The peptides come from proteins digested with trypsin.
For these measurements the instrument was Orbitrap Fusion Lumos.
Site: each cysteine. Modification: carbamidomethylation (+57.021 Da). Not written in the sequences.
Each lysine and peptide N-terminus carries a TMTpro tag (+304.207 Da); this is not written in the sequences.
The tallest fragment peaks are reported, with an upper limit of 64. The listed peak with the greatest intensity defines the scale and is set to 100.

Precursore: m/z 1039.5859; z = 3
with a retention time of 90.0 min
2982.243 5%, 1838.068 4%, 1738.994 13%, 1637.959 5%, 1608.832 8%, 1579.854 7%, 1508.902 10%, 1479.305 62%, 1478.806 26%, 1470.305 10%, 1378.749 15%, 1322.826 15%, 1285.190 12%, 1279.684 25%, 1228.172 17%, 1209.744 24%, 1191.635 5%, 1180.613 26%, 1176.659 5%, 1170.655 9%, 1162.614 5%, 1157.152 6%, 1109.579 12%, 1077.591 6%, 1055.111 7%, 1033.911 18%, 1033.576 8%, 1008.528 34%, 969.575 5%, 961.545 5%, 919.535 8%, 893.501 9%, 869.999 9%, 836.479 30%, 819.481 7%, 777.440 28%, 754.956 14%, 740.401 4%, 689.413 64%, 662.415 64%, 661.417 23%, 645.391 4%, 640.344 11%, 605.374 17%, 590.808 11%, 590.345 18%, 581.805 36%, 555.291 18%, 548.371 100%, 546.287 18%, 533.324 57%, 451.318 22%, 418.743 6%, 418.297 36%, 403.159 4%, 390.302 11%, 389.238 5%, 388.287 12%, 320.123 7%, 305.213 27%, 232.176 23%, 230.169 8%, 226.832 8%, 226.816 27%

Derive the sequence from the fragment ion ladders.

The precursor at m/z 1039.5859 with charge 3+ has a neutral mass of 3115.736 Da.

y ions in order from the C-terminus, measured from water plus a proton (19.018):
y1 451.318: +432.300 = K(+304.21)
y2 548.371: +97.053 = P
y3 662.415: +114.044 = N
y4 777.440: +115.025 = D
y5 1209.744: +432.304 = K(+304.21)
y6 1322.826: +113.082 = L/I
y7 1508.902: +186.076 = W
y8 1637.959: +129.057 = E
y9 1738.994: +101.035 = T
y10 1838.068: +99.074 = V
Spacing between the final y ion and MH+: 1278.68 = a stretch of undetermined residues

The b series is read from the N-terminus and starts from a proton (1.007):
b1 418.297: +417.290 = L/I with the terminal +304.21
b2 533.324: +115.027 = D
b3 590.345: +57.021 = G
b4 689.413: +99.068 = V
b5 836.479: +147.066 = F
b6 893.501: +57.022 = G
b7 1008.528: +115.027 = D
b8 1109.579: +101.051 = T
b9 1180.613: +71.034 = A
b10 1279.684: +99.071 = V
b11 1378.749: +99.065 = V
b13 1608.832: +230.083 = a gap, perhaps E + T

It matches IDGVFGDTAVVTEWLKDNPK, which is 3115.738 Da by calculation. Telling L from I takes more than these masses.

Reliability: confident, 99%
Annotated peaks:
  548.371 y2
  662.415 y3
  689.413 b4
  533.324 b2
  418.297 b1
  1008.528 b7
  836.479 b5
  777.440 y4
  305.213 cleaved tag
  1180.613 b9
  1279.684 b10
  1209.744 y5
  661.417 a4
  451.318 y1
  590.345 b3
  1033.911 p-NH3+++
  1228.172 b17++
  605.374 y5++
  1378.749 b11
  1322.826 y6
  754.956 y7++
  1738.994 y9
  1109.579 b8
  1285.190 b18++
  390.302 a1
  1508.902 y7
  869.999 y9++
  1170.655 b16++
  893.501 b6
  919.535 y10++
  1033.576 p-H2O+++
  1608.832 b13
  1055.111 y13++
  320.123 int. FGD
  819.481 y8++
  1637.959 y8
  1838.068 y10
  645.391 y3-NH3